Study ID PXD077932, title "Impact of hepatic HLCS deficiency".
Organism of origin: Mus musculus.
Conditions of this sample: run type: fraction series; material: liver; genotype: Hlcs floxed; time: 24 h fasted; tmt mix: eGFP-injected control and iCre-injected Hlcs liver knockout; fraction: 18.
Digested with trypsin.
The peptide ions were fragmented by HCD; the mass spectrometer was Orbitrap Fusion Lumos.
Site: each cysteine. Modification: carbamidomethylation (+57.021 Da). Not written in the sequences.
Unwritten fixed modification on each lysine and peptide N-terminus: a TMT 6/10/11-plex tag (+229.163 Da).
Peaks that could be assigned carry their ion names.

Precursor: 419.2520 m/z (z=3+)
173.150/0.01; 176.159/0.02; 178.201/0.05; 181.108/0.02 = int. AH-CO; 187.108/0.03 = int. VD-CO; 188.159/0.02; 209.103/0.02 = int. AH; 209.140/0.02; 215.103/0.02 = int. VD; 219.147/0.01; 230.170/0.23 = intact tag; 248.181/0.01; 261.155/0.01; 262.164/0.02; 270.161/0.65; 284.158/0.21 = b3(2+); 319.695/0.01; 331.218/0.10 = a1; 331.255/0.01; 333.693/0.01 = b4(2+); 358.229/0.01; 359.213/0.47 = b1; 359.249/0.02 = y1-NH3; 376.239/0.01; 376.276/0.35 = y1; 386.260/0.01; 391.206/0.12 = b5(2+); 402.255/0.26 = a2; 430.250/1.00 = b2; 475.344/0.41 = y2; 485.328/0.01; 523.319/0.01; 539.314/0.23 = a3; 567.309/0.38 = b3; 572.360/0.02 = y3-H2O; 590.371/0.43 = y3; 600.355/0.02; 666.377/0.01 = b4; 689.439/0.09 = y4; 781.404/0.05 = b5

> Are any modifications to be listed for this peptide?
No.

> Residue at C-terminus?
K = lysine.

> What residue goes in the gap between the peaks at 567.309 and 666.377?
The gap is 99.068, which matches valine (V), residue mass 99.068.

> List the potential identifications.
1) EAHVDVK (very high, 99%)

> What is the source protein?
Succinate--CoA ligase [ADP-forming] subunit beta, mitochondrial (Sucla2, Q9Z2I9), residues 452 to 458 (other genes whose proteins hold it: 2).

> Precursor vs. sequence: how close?
The error is +0.3 ppm, given a calculated m/z of 419.2519.